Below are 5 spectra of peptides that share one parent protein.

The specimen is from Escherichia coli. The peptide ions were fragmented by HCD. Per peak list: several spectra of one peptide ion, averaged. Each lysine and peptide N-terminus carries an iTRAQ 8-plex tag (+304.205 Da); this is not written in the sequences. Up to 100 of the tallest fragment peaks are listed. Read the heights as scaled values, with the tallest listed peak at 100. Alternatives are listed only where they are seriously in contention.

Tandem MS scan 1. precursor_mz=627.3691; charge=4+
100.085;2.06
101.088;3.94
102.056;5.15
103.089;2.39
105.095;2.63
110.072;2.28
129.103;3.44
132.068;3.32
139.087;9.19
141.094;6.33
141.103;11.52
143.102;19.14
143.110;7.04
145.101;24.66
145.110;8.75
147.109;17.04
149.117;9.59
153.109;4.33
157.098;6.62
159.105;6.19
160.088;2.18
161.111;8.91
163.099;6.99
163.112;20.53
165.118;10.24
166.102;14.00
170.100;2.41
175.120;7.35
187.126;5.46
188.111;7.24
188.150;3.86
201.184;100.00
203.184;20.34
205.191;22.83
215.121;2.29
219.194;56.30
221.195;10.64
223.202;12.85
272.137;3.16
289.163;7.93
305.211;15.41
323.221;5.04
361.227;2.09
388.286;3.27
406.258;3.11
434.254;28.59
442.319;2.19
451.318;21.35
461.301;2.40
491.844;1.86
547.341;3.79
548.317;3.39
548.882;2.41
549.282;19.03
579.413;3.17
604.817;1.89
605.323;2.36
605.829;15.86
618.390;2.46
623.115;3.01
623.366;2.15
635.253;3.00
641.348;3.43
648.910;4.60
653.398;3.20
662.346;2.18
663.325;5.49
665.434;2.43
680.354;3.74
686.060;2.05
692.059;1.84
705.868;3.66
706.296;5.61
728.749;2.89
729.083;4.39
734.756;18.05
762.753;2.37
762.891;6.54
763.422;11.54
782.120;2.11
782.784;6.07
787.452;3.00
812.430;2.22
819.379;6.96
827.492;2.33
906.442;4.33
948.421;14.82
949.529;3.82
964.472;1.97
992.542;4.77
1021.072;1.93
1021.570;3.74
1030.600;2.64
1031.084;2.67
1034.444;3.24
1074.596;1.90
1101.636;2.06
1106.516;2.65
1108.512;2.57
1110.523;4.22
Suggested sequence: EDNKDAENVKK (99%)
Assigned peaks: 434.254 (b1); 451.318 (y1); 549.282 (b2); 605.829 (b5 2+); 305.211 (cleaved tag); 762.891 (b8 2+); 663.325 (b3); 102.056 (immonium E); 648.910 (y6 2+); 705.868 (b7 2+); 641.348 (b6 2+); 548.317 (b4 2+); 653.398 (y9 3+); 406.258 (a1); 623.115 (precursor-NH3 4+); 812.430 (b9 2+); 442.319 (y2 2+); 623.366 (precursor-NH3 4+ isotope); 686.060 (b10 3+); 491.844 (y3 2+)

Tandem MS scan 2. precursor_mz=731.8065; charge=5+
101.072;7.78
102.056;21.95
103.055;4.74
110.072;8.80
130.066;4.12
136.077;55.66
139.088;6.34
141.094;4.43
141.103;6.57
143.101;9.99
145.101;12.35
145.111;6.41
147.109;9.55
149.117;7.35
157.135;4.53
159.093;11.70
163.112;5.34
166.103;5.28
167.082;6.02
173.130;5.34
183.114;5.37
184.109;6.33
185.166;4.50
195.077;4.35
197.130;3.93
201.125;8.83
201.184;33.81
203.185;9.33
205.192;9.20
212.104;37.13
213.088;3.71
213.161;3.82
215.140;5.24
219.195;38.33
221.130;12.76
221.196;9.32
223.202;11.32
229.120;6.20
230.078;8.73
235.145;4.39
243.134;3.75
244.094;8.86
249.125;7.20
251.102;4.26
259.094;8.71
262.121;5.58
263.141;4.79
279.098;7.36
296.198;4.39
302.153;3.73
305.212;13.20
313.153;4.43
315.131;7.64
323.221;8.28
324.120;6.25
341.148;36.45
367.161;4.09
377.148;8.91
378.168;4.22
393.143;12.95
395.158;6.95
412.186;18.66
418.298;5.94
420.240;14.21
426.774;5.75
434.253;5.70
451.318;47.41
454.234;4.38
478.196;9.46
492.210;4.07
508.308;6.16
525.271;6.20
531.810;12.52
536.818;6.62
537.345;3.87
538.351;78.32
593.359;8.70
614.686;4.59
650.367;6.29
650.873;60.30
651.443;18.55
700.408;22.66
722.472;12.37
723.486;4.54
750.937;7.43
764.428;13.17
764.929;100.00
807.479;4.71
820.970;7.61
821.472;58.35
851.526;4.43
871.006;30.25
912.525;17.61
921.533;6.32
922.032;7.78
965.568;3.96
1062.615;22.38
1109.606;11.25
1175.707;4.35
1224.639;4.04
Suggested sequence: DKYGLDVELVTFNDYVLPNEALSK (99%)
Assigned peaks: 764.929 (b8 2+); 538.351 (y2); 650.873 (b6 2+); 821.472 (b9 2+); 136.077 (immonium Y); 451.318 (y1); 212.104 (internal PN); 341.148 (internal PNE); 871.006 (b10 2+); 700.408 (b7 2+); 1062.615 (y7); 102.056 (immonium E); 412.186 (internal PNEA); 651.443 (y3); 912.525 (b11-H2O 2+); 420.240 (b1); 305.212 (cleaved tag); 393.143 (internal NDY); 221.130 (internal TF-CO); 531.810 (y7 2+); 722.472 (y4); 1109.606 (b14 2+); 478.196 (internal TFND); 377.148 (internal FND); 244.094 (internal NE); 201.125 (internal VT); 230.078 (internal ND); 593.359 (b5 2+); 922.032 (b11 2+ isotope); 315.131 (internal NEA); 279.098 (internal DY); 249.125 (internal TF); 536.818 (b4 2+); 184.109 (internal PN-CO); 921.533 (b11 2+); 229.120 (internal LD); 525.271 (internal PNEAL); 508.308 (b3 2+); 426.774 (b2 2+); 262.121 (internal FN); 183.114 (internal VT-H2O); 173.130 (internal VT-CO); 215.140 (internal EL-CO); 263.141 (internal YV); 723.486 (y4 isotope); 185.166 (internal LV-CO); 851.526 (y5); 235.145 (internal YV-CO); 454.234 (internal LPNE); 1175.707 (y8); 251.102 (internal DY-CO); 378.168 (internal DYV); 492.210 (internal NDYV); 965.568 (y6); 213.161 (internal LV); 243.134 (internal EL)

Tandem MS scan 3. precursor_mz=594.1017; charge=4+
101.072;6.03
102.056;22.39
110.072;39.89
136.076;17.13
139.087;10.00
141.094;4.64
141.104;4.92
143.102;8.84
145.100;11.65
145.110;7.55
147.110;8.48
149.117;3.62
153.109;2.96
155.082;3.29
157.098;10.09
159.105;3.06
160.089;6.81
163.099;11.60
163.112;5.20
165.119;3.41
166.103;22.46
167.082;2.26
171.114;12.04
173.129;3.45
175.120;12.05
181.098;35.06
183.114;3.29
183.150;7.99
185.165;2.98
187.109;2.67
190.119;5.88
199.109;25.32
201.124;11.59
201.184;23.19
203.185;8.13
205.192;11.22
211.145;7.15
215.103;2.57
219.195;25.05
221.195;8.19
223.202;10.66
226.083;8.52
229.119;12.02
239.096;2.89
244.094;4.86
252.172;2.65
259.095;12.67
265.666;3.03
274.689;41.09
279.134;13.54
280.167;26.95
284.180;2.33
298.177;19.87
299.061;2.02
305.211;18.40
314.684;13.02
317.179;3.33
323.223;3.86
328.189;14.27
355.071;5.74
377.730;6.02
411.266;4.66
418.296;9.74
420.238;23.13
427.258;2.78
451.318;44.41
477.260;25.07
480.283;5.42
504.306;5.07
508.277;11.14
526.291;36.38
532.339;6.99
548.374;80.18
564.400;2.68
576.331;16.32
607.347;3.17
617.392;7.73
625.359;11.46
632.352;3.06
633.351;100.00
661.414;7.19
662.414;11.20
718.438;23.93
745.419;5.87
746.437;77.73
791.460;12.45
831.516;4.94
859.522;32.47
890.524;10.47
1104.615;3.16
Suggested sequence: DGVGLLPTVLDVVENPK (99%)
Assigned peaks: 633.351 (b4); 548.374 (y2); 746.437 (b5); 451.318 (y1); 274.689 (y2 2+); 526.291 (internal PTVLD); 859.522 (b6); 280.167 (internal PTV-H2O); 477.260 (b2); 718.438 (a5); 420.238 (b1); 102.056 (immonium E); 298.177 (internal PTV); 305.211 (cleaved tag); 576.331 (b3); 328.189 (internal VLD); 791.460 (y4); 625.359 (internal PTVLDV); 662.414 (y3); 890.524 (y5); 831.516 (a6); 411.266 (internal LPTV); 1104.615 (y7); 427.258 (internal VLDV)

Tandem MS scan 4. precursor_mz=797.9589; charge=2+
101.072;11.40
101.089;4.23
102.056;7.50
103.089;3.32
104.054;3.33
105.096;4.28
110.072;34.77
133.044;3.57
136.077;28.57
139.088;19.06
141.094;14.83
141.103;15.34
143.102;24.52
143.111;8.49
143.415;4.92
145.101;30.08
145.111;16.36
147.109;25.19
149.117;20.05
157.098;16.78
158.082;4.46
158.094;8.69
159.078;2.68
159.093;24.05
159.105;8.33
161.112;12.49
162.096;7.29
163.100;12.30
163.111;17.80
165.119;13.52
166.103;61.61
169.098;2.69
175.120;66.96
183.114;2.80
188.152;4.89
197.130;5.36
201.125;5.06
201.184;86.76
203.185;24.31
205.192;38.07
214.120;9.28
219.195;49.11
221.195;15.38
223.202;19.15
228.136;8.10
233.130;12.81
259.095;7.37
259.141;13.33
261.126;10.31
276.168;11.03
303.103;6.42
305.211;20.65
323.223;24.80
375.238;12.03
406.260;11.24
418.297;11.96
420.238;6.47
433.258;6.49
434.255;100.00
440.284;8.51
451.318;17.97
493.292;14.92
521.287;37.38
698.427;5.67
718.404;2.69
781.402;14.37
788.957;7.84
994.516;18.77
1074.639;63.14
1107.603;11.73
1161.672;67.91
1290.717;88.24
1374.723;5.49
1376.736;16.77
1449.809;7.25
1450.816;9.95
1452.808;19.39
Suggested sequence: ESPYVNLIVTR (99%)
Assigned peaks: 434.255 (b1); 1161.672 (y10); 175.120 (y1); 1074.639 (y9); 521.287 (b2); 136.077 (immonium Y); 305.211 (cleaved tag); 994.516 (b6); 493.292 (a2); 781.402 (b4); 259.141 (y2-NH3); 375.238 (y3); 1107.603 (b7); 406.260 (a1); 276.168 (y2); 158.094 (y1-NH3); 440.284 (internal VNLI); 788.957 (precursor-H2O 2+); 102.056 (immonium E); 698.427 (y6-NH3)

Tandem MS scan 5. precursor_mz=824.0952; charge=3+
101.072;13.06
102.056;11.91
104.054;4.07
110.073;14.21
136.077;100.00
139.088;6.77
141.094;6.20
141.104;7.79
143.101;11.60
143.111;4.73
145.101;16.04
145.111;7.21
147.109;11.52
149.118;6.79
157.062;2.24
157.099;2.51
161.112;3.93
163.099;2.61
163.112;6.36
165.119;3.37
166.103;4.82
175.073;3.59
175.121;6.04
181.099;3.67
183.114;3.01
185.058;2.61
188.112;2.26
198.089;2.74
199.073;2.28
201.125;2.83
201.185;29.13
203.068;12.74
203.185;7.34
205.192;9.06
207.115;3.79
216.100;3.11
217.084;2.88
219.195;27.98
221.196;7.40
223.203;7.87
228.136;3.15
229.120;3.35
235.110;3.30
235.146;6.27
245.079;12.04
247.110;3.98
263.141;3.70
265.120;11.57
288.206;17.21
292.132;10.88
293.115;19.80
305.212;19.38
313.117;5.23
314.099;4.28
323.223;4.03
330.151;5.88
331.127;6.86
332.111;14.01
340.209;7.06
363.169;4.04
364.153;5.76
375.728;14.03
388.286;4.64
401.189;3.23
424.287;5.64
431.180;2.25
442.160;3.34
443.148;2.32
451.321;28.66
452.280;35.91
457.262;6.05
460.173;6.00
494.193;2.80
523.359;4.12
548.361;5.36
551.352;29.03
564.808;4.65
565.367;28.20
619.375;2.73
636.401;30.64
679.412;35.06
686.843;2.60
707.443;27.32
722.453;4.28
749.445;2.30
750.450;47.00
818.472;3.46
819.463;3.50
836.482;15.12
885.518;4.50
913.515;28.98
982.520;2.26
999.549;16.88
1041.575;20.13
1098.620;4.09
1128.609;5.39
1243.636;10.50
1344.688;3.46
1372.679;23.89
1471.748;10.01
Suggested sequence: FVQAYQSDEVYEAANK (99%)
Assigned peaks: 136.077 (immonium Y); 750.450 (b4); 452.280 (b1); 679.412 (b3); 636.401 (y3); 551.352 (b2); 913.515 (b5); 451.321 (y1); 565.367 (y2); 707.443 (y4); 1372.679 (b9); 1041.575 (b6); 293.115 (internal YE); 305.212 (cleaved tag); 999.549 (y6); 836.482 (y5); 332.111 (internal SDE); 101.072 (immonium Q); 203.068 (internal SD); 245.079 (internal DE); 102.056 (immonium E); 265.120 (internal YE-CO); 292.132 (internal YQ); 1243.636 (b8); 1471.748 (b10); 331.127 (internal QSD); 235.146 (internal VY-CO); 460.173 (internal QSDE); 364.153 (internal YEA); 424.287 (a1); 1128.609 (b7); 313.117 (internal QSD-H2O); 885.518 (a5); 314.099 (internal SDE-H2O); 722.453 (a4); 523.359 (a2); 1098.620 (y7); 363.169 (internal QAY); 207.115 (internal AY-CO); 263.141 (internal VY); 175.073 (internal SD-CO); 819.463 (y5-NH3); 818.472 (y5-H2O); 1344.688 (a9); 229.120 (internal EV); 235.110 (internal AY); 228.136 (internal VQ); 216.100 (internal QS); 217.084 (internal DE-CO); 201.125 (internal EV-CO); 494.193 (internal YQSD); 198.089 (internal QS-H2O); 619.375 (y3-NH3); 185.058 (internal SD-H2O); 982.520 (y6-NH3); 431.180 (internal SDEV)

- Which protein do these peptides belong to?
  D-methionine-binding lipoprotein MetQ (metQ, P28635).

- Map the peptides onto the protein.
  DKYGLDVELVTFNDYVLPNEALSK (55-78), DGVGLLPTVLDVVENPK (159-175), ESPYVNLIVTR (224-234), EDNKDAENVKK (235-245), FVQAYQSDEVYEAANK (246-261).

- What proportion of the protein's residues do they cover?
  79 of 271 residues covered (29%).